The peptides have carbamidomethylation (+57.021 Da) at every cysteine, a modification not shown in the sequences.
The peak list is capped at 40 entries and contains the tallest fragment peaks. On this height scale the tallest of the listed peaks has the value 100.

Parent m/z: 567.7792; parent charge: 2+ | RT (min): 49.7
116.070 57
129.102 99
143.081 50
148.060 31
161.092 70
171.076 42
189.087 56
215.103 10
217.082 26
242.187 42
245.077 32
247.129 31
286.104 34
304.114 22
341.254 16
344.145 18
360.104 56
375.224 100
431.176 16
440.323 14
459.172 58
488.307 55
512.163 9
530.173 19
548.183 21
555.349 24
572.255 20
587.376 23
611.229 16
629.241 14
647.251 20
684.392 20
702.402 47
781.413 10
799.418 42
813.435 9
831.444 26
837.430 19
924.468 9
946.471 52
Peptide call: STDEDVIKVE
Est. probability: 99%
Modified residues: none
Theoretical neutral mass: 1133.5452 Da
Explained intensity: 72%
Cleavages seen: 8 of 9
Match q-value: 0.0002
Cleavage: one end was not made by the enzyme
Residues whose order the peaks leave open: S1-T2
Matched peaks:
mz,ion
375.224,y3
161.092,a2
459.172,int(DEDV)
189.087,b2
360.104,int(DED)
488.307,y4
946.471,y8
702.402,y6
242.187,int(IK)
171.076,b2-18
286.104,b3-18
245.077,int(DE)
148.060,y1
247.129,y2
217.082,int(TD)
831.444,y7
587.376,y5
304.114,b3
548.183,b5
684.392,y6-18
647.251,b6
530.173,b5-18
344.145,int(EDV)
341.254,int(VIK)
440.323,int(VIKV)
629.241,b6-18
215.103,int(DV)
813.435,y7-18

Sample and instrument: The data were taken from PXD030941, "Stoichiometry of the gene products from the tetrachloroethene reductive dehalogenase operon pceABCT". Protease for the digest: trypsin. These spectra were measured on Orbitrap Exploris 480.